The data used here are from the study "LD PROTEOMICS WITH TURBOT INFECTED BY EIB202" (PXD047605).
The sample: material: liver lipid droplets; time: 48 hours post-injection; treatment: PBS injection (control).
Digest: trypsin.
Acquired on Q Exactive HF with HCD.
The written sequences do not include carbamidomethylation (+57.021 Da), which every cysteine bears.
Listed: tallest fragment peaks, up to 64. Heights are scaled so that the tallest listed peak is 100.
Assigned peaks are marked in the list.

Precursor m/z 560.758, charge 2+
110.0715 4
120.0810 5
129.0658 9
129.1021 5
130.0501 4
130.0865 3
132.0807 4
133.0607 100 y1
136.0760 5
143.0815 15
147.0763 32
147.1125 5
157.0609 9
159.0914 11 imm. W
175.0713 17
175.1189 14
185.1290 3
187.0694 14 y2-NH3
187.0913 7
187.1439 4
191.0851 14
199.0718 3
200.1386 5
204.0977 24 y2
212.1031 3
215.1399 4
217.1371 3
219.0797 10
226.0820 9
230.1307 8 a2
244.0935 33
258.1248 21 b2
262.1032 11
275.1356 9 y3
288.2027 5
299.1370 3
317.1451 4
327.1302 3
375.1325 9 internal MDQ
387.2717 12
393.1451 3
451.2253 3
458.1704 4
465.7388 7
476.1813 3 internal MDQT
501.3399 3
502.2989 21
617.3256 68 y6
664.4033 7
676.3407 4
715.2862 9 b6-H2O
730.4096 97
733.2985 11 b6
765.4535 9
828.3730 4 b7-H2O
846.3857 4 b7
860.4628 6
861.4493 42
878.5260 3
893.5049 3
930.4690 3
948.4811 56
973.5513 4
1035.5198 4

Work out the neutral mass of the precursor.
That works out to 1119.501 Da: (m/z − 1.00728) × 2.

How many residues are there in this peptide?
It contains 10 residues.

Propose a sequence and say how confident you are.
AWMDQTIAAN [very strong]

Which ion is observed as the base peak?
m/z 133.0607: y1, the last residue (N), charge 1+.

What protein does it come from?
chymotrypsin (A0A8D2ZTJ8), residues 1621 to 1630; it is shared, with other genes numbering 1.